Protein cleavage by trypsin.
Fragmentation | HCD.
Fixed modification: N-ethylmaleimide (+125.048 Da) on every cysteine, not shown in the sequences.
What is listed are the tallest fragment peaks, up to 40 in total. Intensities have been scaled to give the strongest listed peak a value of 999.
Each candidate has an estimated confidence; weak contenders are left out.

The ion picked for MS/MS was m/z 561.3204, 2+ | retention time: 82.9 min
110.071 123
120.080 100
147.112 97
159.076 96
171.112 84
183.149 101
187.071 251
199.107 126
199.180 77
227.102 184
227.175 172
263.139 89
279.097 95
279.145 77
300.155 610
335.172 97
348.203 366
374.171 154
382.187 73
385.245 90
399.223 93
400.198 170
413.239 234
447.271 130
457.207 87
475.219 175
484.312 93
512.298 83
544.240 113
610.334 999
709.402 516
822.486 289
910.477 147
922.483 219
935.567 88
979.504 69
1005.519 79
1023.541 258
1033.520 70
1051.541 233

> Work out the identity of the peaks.
110.071: Imm-H
120.080: Imm-F
159.076: a2
187.071: b2
199.180: LL-CO internal
227.175: LL internal
263.139: y2
300.155: b3
348.203: PIH internal
382.187: y3-H2O
385.245: a4
400.198: y3
413.239: b4
447.271: VPIH internal
610.334: y5
709.402: y6
822.486: y7
935.567: y8

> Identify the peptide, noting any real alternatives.
GELLVPIHPF [firm, 99%]

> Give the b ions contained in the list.
b2, b3 and b4.